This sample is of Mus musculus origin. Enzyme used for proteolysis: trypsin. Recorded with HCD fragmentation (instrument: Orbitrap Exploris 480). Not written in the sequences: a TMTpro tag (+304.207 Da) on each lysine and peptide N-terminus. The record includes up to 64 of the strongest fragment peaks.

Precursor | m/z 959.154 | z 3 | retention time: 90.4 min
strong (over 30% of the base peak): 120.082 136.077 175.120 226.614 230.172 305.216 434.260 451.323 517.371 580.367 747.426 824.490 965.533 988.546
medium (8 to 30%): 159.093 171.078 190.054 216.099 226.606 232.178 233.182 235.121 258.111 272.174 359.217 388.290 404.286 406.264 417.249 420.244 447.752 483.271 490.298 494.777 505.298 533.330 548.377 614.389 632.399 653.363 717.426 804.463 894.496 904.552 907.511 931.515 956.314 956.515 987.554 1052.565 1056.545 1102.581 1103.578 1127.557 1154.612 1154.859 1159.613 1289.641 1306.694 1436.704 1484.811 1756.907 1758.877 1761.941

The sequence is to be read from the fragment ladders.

Taking the precursor at m/z 959.154 with its charge of 3+, we get a neutral mass of 2874.440 Da.

y ladder from the C-terminus, baseline water + proton = 19.018:
y1 451.323: +432.305 = K(+304.21)
y2 580.367: +129.044 = E
y3 717.426: +137.059 = H
y4 804.463: +87.037 = S
y6 988.546: +184.083 = a gap consistent with P + S
y7 1103.578: +115.032 = D
y? 1289.641: +186.063 = a gap consistent with W, or A + D, or E + G
y? 1436.704: +147.063 = F
The whole peptide (MH+) lies 1438.74 above the last y ion, matching unidentified residues

Series: b; read from: N-terminus; start: a proton (1.007):
b1 420.244: +419.237 = D with the terminal +304.21
b2 533.330: +113.086 = L/I
b3 632.399: +99.069 = V
b4 747.426: +115.027 = D
b5 894.496: +147.070 = F
b6 965.533: +71.037 = A
b7 1052.565: +87.032 = S

Joining the ladders at b 1052.565 and y 1436.704: 387.19 = unidentified residues

What the steps support is DLVDFAS[387.19 Da]F[186.063 Da]D[184.083 Da]SHEK; they leave the rest open. I and L are not distinguished.

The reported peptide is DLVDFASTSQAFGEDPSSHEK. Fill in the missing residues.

Gap 387.19 -> TSQA (387.175)
Gap 186.063 -> GE (186.064)
Gap 184.083 -> PS (184.085)
The whole peptide comes to 2874.417 Da, against 2874.440 measured.

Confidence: 99%
Explained peaks:
* 120.08 = Imm-F
* 216.10 = int. SQ
* 305.22 = tag ion
* 359.22 = y(3)++
* 420.24 = b(1)
* 451.32 = y(1)
* 494.78 = y(6)++
* 533.33 = b(2)
* 580.37 = y(2)
* 614.39 = b(3)-H2O
* 632.40 = b(3)
* 717.43 = y(3)
* 747.43 = b(4)
* 804.46 = y(4)
* 894.50 = b(5)
* 965.53 = b(6)
* 988.55 = y(6)
* 1052.57 = b(7)
* 1103.58 = y(7)
* 1289.64 = y(9)
* 1436.70 = y(10)